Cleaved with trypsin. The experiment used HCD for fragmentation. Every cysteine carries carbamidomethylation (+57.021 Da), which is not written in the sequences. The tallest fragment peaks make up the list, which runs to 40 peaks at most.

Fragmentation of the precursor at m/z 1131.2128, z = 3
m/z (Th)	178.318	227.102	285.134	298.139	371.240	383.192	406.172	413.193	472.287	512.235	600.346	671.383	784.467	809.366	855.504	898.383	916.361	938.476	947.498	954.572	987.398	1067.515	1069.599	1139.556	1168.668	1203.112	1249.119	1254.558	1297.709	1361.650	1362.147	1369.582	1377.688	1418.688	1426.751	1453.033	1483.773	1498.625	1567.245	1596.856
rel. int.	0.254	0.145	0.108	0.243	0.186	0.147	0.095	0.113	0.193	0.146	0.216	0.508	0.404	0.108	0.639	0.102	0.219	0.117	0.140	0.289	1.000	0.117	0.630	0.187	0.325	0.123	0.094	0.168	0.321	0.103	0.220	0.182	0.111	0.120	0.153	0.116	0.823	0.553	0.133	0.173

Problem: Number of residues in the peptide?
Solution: Residues: 31.

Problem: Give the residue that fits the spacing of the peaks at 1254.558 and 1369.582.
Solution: Difference 115.024, in line with aspartate (D) (residue mass 115.027).

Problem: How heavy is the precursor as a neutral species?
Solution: The expression (m/z − 1.00728) × 3 evaluates to 3390.617 Da.

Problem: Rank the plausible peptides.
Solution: MQFQHDEAPGLDEPEALGEEVDVALAQTPVR
Assignment confidence: very strong

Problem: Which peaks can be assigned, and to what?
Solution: 987.398 b8; 1483.773 y14; 855.504 y8; 1069.599 y10; 1498.625 b13; 671.383 y6; 784.467 y7; 1168.668 y11; 1297.709 y12; 954.572 y9; 298.139 internal EAP; 916.361 b7; 600.346 y5; 472.287 y4; 371.240 y3; 1369.582 b12; 1596.856 y15; 1254.558 b11; 1426.751 y13; 383.192 internal PGLD; 512.235 internal PGLDE; 227.102 internal EP; 947.498 y18++; 1203.112 y23++; 413.193 internal FQH; 898.383 b16++

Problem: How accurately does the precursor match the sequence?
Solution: The calculated m/z is 1131.2085, so the error is +3.8 ppm.